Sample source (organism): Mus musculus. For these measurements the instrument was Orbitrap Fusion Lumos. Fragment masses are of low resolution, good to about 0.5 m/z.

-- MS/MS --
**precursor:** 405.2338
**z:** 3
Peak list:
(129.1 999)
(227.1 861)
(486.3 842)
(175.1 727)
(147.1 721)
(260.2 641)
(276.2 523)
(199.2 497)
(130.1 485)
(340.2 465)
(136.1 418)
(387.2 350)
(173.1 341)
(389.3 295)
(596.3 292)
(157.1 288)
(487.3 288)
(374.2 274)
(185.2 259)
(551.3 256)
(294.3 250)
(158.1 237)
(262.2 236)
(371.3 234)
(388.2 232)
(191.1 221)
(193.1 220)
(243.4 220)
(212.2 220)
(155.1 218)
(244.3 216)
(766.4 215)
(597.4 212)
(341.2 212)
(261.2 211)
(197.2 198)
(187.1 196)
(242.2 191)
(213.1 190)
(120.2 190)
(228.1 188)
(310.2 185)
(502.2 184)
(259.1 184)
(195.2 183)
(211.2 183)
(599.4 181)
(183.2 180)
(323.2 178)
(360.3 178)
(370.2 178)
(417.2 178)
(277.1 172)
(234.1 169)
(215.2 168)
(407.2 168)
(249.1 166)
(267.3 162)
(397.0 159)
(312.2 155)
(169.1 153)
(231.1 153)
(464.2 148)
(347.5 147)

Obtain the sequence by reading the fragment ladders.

In neutral form, the 3+ precursor at m/z 405.2338 has a mass of 1212.680 Da.

y series read C-terminus first; origin at water plus a proton (19.018):
y1 147.1: +128.1 = K/Q
y2 260.2: +113.1 = L/I
y3 389.3: +129.1 = E
y4 486.3: +97.0 = P
y5 599.4: +113.1 = L/I
Going from the last y ion to the whole peptide (MH+): 614.3 = a gap that this step does not resolve

b-ion ladder, read starting at the N-terminus, from a single proton (1.007):
b2 211.2: +210.2 = tentatively L/I + P, order unknown
b3 340.2: +129.0 = E

From b 340.2, y 599.4 and the neutral mass: 275.1 = tentatively F + K/Q, or K/Q + M(+15.99), order unknown

These steps get as far as <gap 210.2>E<gap 275.1>LPEL(K/Q), leaving the gaps open. I and L are not distinguished.

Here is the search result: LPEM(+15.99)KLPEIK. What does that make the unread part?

210.2 Da is LP, whose residues add up to 210.137.
275.1 Da is M(+15.99)K, whose residues add up to 275.130.
Total: 1212.679 Da calculated, 1212.680 Da from the precursor.

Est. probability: 99%
Assignments:
- y1, 147.1
- y2, 260.2
- y3, 389.3
- y4, 486.3
- y5, 599.4
- y8²⁺, 502.2
- b2, 211.2
- b3, 340.2
- y1-H2O, 129.1
- y2-H2O, 242.2
- y3-H2O, 371.3
- a2, 183.2
- a3, 312.2